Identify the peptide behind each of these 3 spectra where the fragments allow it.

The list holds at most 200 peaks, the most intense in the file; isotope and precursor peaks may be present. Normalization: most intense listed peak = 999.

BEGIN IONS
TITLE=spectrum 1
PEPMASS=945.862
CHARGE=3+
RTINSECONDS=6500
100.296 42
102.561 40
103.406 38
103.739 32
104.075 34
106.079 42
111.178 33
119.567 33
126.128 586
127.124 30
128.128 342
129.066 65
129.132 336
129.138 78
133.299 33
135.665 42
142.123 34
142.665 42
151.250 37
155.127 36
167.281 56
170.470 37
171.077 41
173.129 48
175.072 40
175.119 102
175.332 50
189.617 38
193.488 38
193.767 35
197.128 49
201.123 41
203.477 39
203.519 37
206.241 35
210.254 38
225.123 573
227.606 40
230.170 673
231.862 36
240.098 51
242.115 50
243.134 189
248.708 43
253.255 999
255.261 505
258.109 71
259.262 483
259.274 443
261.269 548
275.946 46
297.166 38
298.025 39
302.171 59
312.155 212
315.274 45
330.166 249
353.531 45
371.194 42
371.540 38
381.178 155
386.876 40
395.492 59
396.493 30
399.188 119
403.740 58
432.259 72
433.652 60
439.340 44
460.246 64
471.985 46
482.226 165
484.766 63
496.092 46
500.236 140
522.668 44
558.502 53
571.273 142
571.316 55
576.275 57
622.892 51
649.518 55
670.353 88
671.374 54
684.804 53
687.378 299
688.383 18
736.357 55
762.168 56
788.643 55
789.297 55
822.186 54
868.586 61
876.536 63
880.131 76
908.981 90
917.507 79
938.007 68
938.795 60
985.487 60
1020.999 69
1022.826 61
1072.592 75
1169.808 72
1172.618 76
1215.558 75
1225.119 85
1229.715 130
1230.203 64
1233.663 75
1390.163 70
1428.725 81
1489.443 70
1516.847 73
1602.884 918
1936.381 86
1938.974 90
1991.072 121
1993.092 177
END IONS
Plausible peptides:
#1 [+42.0106]-SLSSTAVSTK[+229.1629]PFEGQK[+229.1629]PGTSGLR: 0.90
Marked peaks:
reporter	126.13
reporter	127.12
reporter	128.13
reporter	129.13
reporter	129.14
y1	175.12
b2-H2O	225.12
intact tag	230.17
b2	243.13
a3	302.17
b3-H2O	312.16
b3	330.17
b4-H2O	399.19
y4	432.26
b5-H2O	500.24
b6-H2O	571.27
y11-NH3(2+)	671.37
y7	687.38
y7 M+1	688.38
y10	1229.72
y13	1602.88

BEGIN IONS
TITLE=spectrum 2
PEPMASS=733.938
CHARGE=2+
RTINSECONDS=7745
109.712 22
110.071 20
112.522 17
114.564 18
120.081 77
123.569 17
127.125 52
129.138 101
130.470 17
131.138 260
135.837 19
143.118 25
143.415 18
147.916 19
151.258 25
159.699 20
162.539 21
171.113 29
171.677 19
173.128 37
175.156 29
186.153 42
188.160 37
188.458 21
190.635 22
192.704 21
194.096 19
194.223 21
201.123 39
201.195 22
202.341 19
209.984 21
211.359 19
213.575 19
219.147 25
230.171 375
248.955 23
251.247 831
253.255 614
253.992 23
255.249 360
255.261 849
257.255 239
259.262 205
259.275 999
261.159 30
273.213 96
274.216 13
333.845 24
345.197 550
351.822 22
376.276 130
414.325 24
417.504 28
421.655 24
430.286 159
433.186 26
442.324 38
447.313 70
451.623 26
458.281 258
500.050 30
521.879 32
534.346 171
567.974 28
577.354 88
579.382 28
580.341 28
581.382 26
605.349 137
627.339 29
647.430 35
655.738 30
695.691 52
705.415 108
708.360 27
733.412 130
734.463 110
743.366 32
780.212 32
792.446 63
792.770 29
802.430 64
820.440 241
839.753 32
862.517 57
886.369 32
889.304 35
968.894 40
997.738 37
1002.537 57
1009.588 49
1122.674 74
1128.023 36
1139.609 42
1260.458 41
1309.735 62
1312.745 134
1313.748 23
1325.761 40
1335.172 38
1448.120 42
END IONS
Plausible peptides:
#1 [+229.1629]-DIFQSISAK[+229.1629]: 0.99
Marked peaks:
Imm-F	120.08
reporter	127.13
reporter	129.14
reporter	131.14
intact tag	230.17
b1	345.20
y1	376.28
a2	430.29
y2	447.31
b2	458.28
y3	534.35
a3	577.35
b3	605.35
y4	647.43
a5	792.45
b5-H2O	802.43
b5	820.44
y6	862.52
b7-H2O	1002.54
y7	1009.59
y8	1122.67

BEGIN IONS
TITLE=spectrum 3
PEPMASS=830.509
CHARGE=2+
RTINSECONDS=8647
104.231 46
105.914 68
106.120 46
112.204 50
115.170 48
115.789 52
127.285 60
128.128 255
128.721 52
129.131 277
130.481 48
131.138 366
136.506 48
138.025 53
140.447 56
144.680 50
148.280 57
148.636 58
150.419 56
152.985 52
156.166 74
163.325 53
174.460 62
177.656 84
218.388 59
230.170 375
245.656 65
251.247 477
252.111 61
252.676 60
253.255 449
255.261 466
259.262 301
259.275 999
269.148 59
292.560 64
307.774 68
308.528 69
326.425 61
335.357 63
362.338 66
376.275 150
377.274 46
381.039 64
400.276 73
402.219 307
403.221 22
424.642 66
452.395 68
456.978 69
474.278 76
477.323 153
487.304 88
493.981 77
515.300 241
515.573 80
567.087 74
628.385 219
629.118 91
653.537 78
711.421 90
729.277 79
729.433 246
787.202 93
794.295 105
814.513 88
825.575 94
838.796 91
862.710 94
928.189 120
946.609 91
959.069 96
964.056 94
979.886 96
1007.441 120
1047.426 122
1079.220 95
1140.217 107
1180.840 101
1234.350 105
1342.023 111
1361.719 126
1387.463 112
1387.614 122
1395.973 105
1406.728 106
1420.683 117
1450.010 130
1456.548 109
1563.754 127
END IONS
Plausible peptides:
#1 [+229.1629]-GDLITIINNTK[+229.1629]: 0.80
Marked peaks:
reporter	128.13
reporter	129.13
reporter	131.14
intact tag	230.17
y1	376.28
y1 M+1	377.27
b2	402.22
b2 M+1	403.22
y2	477.32
a3	487.30
b3	515.30
b4	628.39
b5-H2O	711.42
b5	729.43

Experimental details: Sample origin: Mytilus galloprovincialis. Sample details: run type: fraction series; material: hemocytes; tmt mix: 5 control and 5 Vibrio splendidus infected pools; fraction: high pH fraction 7. The peptides come from proteins digested with trypsin. Spectra from LTQ Orbitrap Elite.